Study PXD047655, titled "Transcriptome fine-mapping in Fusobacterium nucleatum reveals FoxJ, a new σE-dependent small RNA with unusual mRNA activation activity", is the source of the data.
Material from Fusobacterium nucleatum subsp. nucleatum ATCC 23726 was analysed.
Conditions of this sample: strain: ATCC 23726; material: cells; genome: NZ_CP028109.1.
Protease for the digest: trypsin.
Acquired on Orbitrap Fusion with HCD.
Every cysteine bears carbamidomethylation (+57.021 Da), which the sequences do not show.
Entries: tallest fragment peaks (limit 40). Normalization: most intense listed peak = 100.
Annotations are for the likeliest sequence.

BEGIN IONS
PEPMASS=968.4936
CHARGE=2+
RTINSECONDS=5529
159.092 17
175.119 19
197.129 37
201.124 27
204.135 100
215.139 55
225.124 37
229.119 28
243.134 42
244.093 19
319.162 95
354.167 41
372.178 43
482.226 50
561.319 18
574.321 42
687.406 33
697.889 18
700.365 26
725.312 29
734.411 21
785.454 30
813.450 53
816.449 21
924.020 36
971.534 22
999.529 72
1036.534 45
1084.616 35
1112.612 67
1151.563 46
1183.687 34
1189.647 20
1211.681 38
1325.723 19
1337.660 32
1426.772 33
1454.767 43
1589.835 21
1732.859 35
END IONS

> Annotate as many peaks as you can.
y2 204.135, y3 319.162, y4 482.226, y6 725.312, b2 215.139, b6 700.365, b7 813.450, b8 999.529, b9 1112.612, b10 1211.681, b11 1325.723, b12 1454.767, b14 1732.859, b2-H2O 197.129, a7 785.454, a8 971.534, a9 1084.616, a10 1183.687, a12 1426.772, internal-NE 244.093, W immonium 159.092

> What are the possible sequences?
LTREEAIWLVNEYDGK (prob. 0.99)

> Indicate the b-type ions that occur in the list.
b2, b6, b7, b8, b9, b10, b11, b12 and b14.